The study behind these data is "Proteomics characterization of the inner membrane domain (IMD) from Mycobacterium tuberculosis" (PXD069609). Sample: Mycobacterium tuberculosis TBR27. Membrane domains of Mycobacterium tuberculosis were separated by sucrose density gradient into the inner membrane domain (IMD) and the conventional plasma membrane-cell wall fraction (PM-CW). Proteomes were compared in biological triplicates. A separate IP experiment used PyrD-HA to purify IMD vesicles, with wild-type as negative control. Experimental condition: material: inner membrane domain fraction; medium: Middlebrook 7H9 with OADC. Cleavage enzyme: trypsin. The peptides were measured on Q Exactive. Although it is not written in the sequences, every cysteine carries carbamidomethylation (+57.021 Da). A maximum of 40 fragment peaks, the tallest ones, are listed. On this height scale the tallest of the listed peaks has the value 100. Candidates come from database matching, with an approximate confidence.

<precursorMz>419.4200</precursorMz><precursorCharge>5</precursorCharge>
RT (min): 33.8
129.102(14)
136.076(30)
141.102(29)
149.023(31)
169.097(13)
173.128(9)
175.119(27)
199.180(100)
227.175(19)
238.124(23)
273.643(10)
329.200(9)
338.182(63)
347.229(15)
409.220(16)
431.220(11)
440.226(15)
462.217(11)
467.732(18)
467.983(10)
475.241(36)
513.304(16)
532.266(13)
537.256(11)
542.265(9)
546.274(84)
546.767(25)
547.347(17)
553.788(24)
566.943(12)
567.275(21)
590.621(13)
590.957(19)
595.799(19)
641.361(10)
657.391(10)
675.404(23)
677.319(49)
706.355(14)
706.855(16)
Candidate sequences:
  LIPAGTEHRPSSAVMAHYR (very strong)
Modified residues: none
Calculated mass: 2092.0636 Da
Bonds covered: 10 of 18
Protein match: Haloalkane dehalogenase 2 (dhmA2, P9WMS1)
Taxon: Mycobacterium tuberculosis
Observed mass: 2092.064 Da
Residues whose order the peaks leave open: G5-E7, H8-S11, S12-V14
What each peak is:
175.119  y(1)
338.182  y(2)
475.241  y(3)
238.124  y(3)²⁺
546.274  y(4)
273.643  y(4)²⁺
677.319  y(5)
467.732  y(8)²⁺
706.355  y(12)²⁺
566.943  y(15)³⁺
590.621  y(16)³⁺
227.175  b(2)
199.180  a(2)
141.102  PA-CO internal
169.097  PA internal
136.076  Y immonium
567.275  y(15)³⁺+i
590.957  y(16)³⁺+i
706.855  y(12)²⁺+i
Another precursor seems to contribute: AKLEAAGATVTVK/3 at m/z 420.25, with y(3) 347.229, b(5) 513.304, y(5) 547.347, b(7) 641.361, y(7) 675.404